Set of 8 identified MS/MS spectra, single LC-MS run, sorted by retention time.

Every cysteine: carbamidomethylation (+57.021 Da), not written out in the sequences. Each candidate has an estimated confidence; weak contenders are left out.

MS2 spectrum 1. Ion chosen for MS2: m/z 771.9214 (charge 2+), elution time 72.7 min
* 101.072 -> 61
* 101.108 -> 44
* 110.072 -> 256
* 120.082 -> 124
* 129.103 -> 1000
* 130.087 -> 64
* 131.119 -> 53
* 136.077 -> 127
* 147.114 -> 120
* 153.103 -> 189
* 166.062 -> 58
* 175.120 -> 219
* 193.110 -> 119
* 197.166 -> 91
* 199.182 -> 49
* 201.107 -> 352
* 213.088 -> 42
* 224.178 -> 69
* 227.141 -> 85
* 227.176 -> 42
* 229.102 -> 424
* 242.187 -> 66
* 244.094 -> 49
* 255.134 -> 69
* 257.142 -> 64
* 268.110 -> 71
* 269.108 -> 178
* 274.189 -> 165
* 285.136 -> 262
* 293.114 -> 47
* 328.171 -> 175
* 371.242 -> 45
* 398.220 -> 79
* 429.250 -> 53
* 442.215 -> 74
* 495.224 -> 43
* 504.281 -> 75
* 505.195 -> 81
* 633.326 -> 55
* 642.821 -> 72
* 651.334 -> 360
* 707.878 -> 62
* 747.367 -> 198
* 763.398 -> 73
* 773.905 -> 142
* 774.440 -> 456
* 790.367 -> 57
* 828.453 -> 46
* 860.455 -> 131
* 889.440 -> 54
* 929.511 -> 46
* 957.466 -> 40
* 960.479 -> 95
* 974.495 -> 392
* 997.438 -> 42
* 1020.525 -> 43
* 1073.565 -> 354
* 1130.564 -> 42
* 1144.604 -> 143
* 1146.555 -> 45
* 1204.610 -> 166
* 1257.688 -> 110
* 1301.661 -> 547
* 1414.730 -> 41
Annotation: [(175.120, "y1 +R"), (274.189, "y2 +V"), (504.281, "y4 +TE"), (633.326, "y5 +E"), (747.367, "y6 +N"), (860.455, "y7 +L"), (974.495, "y8 +N"), (1073.565, "y9 +V"), (1204.610, "y10 +M"), (1301.661, "y11 +P"), (651.334, "y11++"), (1414.730, "y12 +L"), (707.878, "y12++"), (242.187, "b2 +KL"), (957.466, "y8-NH3"), (642.821, "y11-NH3++"), (224.178, "b2-H2O"), (101.108, "a1"), (328.171, "int(PMV)"), (442.215, "int(PMVN)")]
Plausible peptides:
#1 KLPMVNLNETEVR - 99%
Theoretical neutral mass: 1541.8236 Da; Matched intensity: 37%; From protein: Genetic interactor of prohibitin 7, mitochondrial (CAALFM_C703880CA, A0A1D8PRH4); Measured neutral mass: 1541.828 Da

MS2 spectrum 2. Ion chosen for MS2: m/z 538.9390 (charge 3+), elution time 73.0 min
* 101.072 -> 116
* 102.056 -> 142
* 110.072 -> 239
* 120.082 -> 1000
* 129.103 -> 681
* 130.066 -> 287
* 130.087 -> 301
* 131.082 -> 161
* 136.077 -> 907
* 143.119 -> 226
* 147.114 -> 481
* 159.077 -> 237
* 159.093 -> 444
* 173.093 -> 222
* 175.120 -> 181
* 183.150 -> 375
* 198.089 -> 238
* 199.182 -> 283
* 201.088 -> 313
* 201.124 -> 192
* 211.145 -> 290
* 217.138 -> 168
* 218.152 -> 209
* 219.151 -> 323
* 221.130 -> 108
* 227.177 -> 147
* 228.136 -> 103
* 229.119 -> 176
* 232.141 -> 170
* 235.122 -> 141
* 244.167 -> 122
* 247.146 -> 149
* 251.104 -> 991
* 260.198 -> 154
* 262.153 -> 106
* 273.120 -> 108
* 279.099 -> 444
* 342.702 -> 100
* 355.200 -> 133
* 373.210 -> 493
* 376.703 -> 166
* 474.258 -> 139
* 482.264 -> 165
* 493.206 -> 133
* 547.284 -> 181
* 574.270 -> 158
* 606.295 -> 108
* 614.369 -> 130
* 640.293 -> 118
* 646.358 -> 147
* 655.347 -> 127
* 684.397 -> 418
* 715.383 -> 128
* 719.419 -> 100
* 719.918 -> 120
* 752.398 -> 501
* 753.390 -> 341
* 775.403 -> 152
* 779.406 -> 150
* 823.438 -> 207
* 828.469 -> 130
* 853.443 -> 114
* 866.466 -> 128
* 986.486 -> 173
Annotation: [(147.114, "y1 +K"), (260.198, "y2 +L"), (655.347, "y5 +HEE"), (752.398, "y6 +P"), (376.703, "y6++"), (823.438, "y7 +A"), (159.077, "b2 +TG"), (273.120, "b3 +N"), (129.103, "y1-H2O"), (130.087, "y1-NH3"), (131.082, "a2"), (493.206, "int(PHEE)"), (606.295, "int(PHEEL)"), (102.056, "immonium E"), (110.072, "immonium H"), (136.077, "immonium Y"), (159.093, "immonium W")]
Plausible peptides:
#1 TGNWGIYAPHEELK - 99%
Theoretical neutral mass: 1613.7838 Da; Matched intensity: 32%; From protein: Major facilitator superfamily multidrug transporter FLU1 (FLU1, G1UB37); Measured neutral mass: 1613.795 Da

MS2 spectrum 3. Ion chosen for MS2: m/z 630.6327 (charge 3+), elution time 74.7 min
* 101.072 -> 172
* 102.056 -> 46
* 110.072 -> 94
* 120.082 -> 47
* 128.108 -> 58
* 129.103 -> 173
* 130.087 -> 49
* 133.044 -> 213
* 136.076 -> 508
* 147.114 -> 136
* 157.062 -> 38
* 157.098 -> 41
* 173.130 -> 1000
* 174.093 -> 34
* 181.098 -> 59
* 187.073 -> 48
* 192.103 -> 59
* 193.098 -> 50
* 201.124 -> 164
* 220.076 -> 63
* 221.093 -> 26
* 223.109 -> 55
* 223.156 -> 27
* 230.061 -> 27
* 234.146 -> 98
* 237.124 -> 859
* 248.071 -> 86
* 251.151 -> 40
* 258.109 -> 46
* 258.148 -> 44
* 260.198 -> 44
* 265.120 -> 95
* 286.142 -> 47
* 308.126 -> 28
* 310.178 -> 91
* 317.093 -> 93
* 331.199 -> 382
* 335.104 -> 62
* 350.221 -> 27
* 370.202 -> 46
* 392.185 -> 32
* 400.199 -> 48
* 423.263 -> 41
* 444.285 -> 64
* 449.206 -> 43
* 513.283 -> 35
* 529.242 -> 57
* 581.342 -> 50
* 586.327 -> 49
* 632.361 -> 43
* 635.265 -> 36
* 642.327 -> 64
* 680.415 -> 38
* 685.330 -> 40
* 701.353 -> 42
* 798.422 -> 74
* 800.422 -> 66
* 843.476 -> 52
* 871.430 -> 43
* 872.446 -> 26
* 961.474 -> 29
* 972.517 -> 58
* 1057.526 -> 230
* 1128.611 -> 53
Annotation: [(147.114, "y1 +K"), (234.146, "y2 +S"), (331.199, "y3 +P"), (444.285, "y4 +I"), (581.342, "y5 +H"), (680.415, "y6 +V"), (843.476, "y7 +Y"), (972.517, "y8 +E"), (1128.611, "y10 +GV"), (265.120, "b2 +TY"), (129.103, "y1-H2O"), (130.087, "y1-NH3"), (157.098, "y3-H2O++"), (237.124, "a2"), (286.142, "int(GVE)"), (308.126, "int(SYG)"), (317.093, "int(CSS-H2O)"), (335.104, "int(CSS)"), (350.221, "int(VHI)"), (392.185, "int(VEY)"), (400.199, "int(YVH)"), (449.206, "int(YGVE)"), (513.283, "int(YVHI)"), (529.242, "int(EYVH)"), (102.056, "immonium E"), (110.072, "immonium H"), (133.044, "immonium C(cam)"), (136.076, "immonium Y")]
Plausible peptides:
#1 TYCSSYGVEYVHIPSK - 99%
Theoretical neutral mass: 1888.8666 Da; Matched intensity: 53%; From protein: 2-oxoglutarate dehydrogenase, mitochondrial (KGD1, A0A1D8PJ26); Measured neutral mass: 1888.876 Da
Likely co-fragmented peptide: TVGEAVDYIYK/2 at m/z 629.33, with b2 201.124, b3 258.148, y2 310.178, y3 423.263, y4 586.327, y5 701.353, y6 800.422, y9 1057.526

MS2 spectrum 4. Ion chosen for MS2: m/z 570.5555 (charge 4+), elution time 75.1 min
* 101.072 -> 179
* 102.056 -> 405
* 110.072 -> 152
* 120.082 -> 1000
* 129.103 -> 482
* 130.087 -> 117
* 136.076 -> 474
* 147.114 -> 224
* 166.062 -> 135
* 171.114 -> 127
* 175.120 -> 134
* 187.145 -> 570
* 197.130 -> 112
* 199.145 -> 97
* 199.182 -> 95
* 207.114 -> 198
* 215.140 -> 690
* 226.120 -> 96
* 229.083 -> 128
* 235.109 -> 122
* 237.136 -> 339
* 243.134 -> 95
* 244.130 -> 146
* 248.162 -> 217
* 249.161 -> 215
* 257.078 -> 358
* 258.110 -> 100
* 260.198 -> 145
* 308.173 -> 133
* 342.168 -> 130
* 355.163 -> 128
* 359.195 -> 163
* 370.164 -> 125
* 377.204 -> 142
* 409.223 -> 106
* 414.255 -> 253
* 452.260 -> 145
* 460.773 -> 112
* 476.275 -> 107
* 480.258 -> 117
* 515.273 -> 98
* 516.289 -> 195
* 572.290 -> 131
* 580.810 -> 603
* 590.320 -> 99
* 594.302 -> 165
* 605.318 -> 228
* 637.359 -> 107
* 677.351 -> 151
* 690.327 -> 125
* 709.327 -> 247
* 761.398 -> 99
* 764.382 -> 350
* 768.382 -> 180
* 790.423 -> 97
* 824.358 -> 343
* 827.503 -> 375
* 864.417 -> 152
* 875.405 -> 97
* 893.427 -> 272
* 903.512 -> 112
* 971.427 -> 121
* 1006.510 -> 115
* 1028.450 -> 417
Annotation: [(147.114, "y1 +K"), (248.162, "y2 +T"), (377.204, "y3 +E"), (476.275, "y4 +V"), (590.320, "y5 +N"), (677.351, "y6 +S"), (764.382, "y7 +S"), (893.427, "y8 +E"), (1006.510, "y9 +L"), (237.136, "b2 +VH"), (308.173, "b3 +A"), (790.423, "b7"), (903.512, "b8 +I"), (452.260, "b8++"), (516.289, "b9++ +Q"), (580.810, "b10++ +E"), (129.103, "y1-H2O"), (130.087, "y1-NH3"), (359.195, "y3-H2O"), (355.163, "int(PEQ)"), (101.072, "immonium Q"), (102.056, "immonium E"), (110.072, "immonium H")]
Plausible peptides:
#1 VHAKPEQIQEILESSNVETK - 99%
Theoretical neutral mass: 2278.1805 Da; Matched intensity: 36%; From protein: Lon protease homolog, mitochondrial (PIM1, Q5A6N1); Measured neutral mass: 2278.193 Da
Likely co-fragmented peptide: LGFDDNASFR/2 at m/z 571.27, with b2 171.114, y1 175.120, y3 409.223, y4 480.258, y5 594.302, y6 709.327, y7 824.358, y8 971.427, y9 1028.450

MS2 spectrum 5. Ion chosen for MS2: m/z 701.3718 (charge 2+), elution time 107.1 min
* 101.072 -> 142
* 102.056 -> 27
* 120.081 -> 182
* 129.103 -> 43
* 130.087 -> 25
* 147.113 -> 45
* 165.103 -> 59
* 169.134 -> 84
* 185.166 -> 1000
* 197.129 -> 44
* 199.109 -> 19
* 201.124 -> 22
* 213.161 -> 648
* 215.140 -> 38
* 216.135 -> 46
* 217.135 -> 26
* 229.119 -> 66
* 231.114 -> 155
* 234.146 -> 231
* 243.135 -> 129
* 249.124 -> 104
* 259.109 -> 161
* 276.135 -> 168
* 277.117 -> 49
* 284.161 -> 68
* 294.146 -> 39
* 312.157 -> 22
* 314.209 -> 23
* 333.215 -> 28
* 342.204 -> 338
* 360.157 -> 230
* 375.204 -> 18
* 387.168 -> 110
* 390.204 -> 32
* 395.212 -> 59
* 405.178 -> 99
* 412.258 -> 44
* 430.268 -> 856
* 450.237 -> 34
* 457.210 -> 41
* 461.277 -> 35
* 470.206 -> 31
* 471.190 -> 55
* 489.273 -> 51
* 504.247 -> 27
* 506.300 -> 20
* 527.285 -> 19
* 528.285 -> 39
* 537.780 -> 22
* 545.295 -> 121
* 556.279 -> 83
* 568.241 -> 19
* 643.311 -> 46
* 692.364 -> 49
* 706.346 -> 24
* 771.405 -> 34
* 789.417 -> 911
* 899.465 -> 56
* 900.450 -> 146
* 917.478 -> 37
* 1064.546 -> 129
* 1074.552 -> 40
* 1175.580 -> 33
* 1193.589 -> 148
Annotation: [(147.113, "y1 +K"), (706.346, "y6"), (1074.552, "y10"), (537.780, "y10++"), (229.119, "b2 +ID"), (129.103, "y1-H2O"), (130.087, "y1-NH3"), (201.124, "a2"), (692.364, "parent-H2O++"), (102.056, "immonium E")]
Plausible peptides:
#1 IDVPTAVGEMELK - 90%
Theoretical neutral mass: 1400.7221 Da; Matched intensity: 5%; From protein: Small COPII coat GTPase SAR1 (SAR1, Q59S78); Measured neutral mass: 1400.729 Da

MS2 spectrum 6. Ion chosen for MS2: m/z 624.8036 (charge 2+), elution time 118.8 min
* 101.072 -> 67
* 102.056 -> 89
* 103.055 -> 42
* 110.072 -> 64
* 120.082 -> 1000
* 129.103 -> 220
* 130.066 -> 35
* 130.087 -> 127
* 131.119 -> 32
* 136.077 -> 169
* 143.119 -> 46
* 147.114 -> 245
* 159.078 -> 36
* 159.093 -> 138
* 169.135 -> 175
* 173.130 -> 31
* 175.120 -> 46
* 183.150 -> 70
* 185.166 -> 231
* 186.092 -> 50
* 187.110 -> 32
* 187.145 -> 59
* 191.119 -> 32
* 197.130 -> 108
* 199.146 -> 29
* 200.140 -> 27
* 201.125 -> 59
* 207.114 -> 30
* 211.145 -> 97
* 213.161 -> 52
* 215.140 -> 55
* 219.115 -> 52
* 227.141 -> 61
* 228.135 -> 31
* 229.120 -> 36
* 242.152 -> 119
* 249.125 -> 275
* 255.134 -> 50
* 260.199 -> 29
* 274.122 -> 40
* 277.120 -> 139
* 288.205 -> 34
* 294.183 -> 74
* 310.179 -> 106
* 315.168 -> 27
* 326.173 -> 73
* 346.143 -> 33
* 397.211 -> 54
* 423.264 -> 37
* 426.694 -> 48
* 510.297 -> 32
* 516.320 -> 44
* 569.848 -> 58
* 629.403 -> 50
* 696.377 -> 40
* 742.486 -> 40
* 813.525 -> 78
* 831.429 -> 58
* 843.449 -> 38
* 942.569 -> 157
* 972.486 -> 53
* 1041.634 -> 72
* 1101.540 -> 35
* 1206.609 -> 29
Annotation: [(147.114, "y1 +K"), (310.179, "y2 +Y"), (423.264, "y3 +I"), (696.377, "y5 +SW"), (843.449, "y6 +F"), (972.486, "y7 +E"), (1101.540, "y8 +E"), (277.120, "b2 +FE"), (129.103, "y1-H2O"), (130.087, "y1-NH3"), (249.125, "a2"), (274.122, "int(SW)"), (102.056, "immonium E"), (120.082, "immonium F"), (136.077, "immonium Y"), (159.093, "immonium W")]
Plausible peptides:
#1 FEEFSWIYK - 99%
Theoretical neutral mass: 1247.5863 Da; Matched intensity: 49%; From protein: Glucose-6-phosphate isomerase (PGI1, P83780); Measured neutral mass: 1247.593 Da

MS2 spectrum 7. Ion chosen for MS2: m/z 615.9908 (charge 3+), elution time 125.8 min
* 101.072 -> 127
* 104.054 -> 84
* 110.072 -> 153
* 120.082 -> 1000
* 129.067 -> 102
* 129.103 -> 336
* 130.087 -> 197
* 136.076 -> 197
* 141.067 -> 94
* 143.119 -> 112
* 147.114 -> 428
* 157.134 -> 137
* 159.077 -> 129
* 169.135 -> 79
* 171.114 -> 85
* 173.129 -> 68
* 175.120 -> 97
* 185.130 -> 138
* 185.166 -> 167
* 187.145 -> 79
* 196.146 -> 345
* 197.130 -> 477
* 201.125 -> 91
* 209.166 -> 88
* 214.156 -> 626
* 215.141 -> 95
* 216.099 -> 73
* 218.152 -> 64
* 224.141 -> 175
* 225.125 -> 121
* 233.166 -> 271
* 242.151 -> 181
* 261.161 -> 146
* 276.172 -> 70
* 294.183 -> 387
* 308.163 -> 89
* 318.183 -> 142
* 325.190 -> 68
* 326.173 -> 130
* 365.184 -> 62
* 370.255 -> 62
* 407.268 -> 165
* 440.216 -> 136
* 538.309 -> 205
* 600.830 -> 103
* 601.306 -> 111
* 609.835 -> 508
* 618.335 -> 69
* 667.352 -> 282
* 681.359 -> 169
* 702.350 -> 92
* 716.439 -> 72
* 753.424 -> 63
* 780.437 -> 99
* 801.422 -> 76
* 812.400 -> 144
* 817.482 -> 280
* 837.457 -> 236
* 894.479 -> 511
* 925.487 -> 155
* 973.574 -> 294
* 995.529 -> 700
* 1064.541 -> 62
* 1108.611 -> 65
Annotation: [(147.114, "y1 +K"), (218.152, "y2 +A"), (1064.541, "y12"), (601.306, "y13++ +H"), (801.422, "y17++"), (129.103, "y1-H2O"), (130.087, "y1-NH3"), (201.125, "y2-NH3"), (110.072, "immonium H"), (120.082, "immonium F")]
Plausible peptides:
#1 FPSLSLHGIEGAFSGAGAK - 90%
Theoretical neutral mass: 1844.9421 Da; Matched intensity: 21%; From protein: Cys-Gly metallodipeptidase DUG1 (DUG1, Q5AKA5); Measured neutral mass: 1844.951 Da

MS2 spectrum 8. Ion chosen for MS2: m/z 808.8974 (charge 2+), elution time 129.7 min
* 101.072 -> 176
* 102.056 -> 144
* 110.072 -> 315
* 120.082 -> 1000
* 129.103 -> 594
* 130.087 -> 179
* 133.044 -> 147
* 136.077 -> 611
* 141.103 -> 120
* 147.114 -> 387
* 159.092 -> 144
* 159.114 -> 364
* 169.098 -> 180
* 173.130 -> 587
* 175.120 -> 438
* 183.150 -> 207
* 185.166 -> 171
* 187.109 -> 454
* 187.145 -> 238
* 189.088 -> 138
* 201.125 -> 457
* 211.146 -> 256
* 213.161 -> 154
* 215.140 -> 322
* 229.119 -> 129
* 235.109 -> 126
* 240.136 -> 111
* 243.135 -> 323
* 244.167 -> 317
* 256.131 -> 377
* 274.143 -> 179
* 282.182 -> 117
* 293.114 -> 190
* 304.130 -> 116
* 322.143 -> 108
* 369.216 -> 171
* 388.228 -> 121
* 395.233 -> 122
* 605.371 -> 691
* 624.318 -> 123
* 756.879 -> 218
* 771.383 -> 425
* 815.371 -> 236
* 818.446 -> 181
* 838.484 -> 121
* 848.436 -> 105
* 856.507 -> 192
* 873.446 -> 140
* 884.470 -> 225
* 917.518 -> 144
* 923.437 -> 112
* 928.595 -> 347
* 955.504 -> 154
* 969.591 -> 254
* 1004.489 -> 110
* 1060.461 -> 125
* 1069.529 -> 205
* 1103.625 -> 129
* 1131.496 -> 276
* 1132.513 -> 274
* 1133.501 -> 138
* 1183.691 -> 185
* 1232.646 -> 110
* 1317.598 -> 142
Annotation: [(175.120, "y1 +R"), (815.371, "y7"), (1060.461, "y9 +NM"), (1131.496, "y10 +A"), (1317.598, "y12 +SV"), (187.109, "b2 +SV"), (169.098, "b2-H2O"), (282.182, "b3-H2O"), (369.216, "b4-H2O"), (159.114, "a2"), (304.130, "int(FSS-H2O)"), (322.143, "int(FSS)"), (120.082, "immonium F")]
Plausible peptides:
#1 SVLSVANMGFFSSDR - 90%
Theoretical neutral mass: 1615.7664 Da; Matched intensity: 24%; From protein: Alpha-1,4 glucan phosphorylase (GPH1, A0A1D8PQQ3); Measured neutral mass: 1615.780 Da

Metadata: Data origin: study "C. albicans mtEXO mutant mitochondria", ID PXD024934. The sample under study is from Candida albicans. The sample: material: isolated mitochondria; extract: FASP trypsin digest. The peptides come from proteins digested with trypsin. Acquired on LTQ Orbitrap Elite with HCD.